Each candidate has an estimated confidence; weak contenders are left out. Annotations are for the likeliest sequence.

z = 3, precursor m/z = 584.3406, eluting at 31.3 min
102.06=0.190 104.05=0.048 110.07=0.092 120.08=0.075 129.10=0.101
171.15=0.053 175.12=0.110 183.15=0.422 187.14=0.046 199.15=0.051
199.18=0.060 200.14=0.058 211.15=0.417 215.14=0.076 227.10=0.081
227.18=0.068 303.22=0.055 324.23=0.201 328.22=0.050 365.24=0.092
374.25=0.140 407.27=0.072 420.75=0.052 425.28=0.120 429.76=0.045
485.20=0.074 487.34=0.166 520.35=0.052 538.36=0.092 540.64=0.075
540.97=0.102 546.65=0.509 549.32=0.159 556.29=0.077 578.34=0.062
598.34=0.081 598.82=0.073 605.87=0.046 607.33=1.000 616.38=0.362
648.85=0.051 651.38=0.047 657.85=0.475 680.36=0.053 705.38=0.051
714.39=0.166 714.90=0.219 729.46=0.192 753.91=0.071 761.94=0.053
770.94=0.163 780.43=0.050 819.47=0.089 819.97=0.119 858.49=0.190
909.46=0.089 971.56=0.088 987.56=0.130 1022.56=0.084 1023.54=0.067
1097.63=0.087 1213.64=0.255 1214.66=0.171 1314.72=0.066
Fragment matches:
mz,ion
175.12,y1
303.22,y2
374.25,y3
487.34,y4
616.38,y5
729.46,y6
365.24,y6 2+
429.76,y7 2+
987.56,y8
1213.64,y10
607.33,y10 2+
1314.72,y11
657.85,y11 2+
714.39,y12 2+
770.94,y13 2+
819.47,y14 2+
546.65,y14 3+
211.15,b2
324.23,b3
538.36,b5
1022.56,b9
420.75,y7-H2O 2+
598.82,y10-NH3 2+
648.85,y11-H2O 2+
705.38,y12-H2O 2+
761.94,y13-H2O 2+
520.35,b5-H2O
780.43,b14-NH3 2+
183.15,a2
578.34,prec-H2O 3+
187.14,int LT-CO
199.18,int LL-CO
200.14,int AK
215.14,int LT
227.10,int PE
227.18,int LL
328.22,int LLT
425.28,int PLLT
651.38,int PLLTPE
102.06,Imm-E
714.90,y12 2+ isotope
819.97,y14 2+ isotope
ID: IPLLTPEEEIELAKR (99%)
Monoisotopic mass: 1749.9877 Da
Bonds covered: 13 of 14
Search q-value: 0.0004
Protein: RNA polymerase sigma factor SigA (sigA, A0A1M6A647)
Order taken from the database: P6-E7

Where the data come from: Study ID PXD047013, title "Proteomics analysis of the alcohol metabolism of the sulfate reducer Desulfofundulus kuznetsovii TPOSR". The material is from Desulfofundulus sp. TPOSR. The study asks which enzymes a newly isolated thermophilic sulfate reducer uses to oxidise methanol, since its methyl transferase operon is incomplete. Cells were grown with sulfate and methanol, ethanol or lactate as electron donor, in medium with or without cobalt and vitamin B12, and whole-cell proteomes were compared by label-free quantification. Digest: trypsin. Instrument = Orbitrap Exploris 480; fragmentation = HCD.